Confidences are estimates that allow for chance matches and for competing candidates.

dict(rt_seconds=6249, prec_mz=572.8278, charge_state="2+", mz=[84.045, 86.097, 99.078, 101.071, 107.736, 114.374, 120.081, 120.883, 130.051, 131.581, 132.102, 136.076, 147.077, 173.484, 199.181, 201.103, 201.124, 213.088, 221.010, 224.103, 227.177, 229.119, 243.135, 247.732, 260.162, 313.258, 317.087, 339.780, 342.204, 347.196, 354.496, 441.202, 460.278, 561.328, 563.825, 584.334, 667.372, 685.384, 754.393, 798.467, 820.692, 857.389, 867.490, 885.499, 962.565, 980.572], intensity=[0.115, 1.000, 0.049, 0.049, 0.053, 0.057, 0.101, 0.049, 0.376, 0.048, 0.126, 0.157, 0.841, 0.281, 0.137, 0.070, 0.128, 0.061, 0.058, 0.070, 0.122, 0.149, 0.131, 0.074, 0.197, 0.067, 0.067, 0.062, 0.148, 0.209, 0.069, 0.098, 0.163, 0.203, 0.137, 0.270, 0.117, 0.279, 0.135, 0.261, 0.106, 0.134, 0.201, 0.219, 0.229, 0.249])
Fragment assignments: 86.097 [imm L/I]; 147.077 [y1]; 130.051 [y1-NH3]; 685.384 [b6]; 584.334 [b5]; 798.467 [b7]; 980.572 [b9-H2O]; 885.499 [b8]; 347.196 [y3]; 561.328 [y5]; 867.490 [b8-H2O]; 260.162 [y2]; 460.278 [y4]; 229.119 [LD internal]; 342.204 [b3]; 199.181 [a2]; 563.825 [parent-H2O^2]; 243.135 [y2-NH3]; 201.124 [LS internal]; 227.177 [b2]; 667.372 [b6-H2O]; 84.045 [imm E-H2O]; 101.071 [imm Q]
Shortlist:
1) LLDLETLSLQ (99%)
Mods: none
Elemental formula: C51H89N11O18
Calculated mass: 1143.6387 Da
Bonds covered: 7 of 9
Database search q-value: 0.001
Source protein: Proline and serine-rich protein 3 (PROSER3, Q2NL68)
Position in protein: 190-199
Taxon: Homo sapiens

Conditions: The sample derives from Homo sapiens. Experimental condition: run type: fraction series; strain: SK-N-MC expressing HLA-A*02:01; material: cells; health: Ewing sarcoma; treatment: untreated; extract: HLA class I peptides (bb7.2 immunoprecipitation); fraction: 4. The samples were not digested with a protease. MS instrument: Orbitrap Fusion.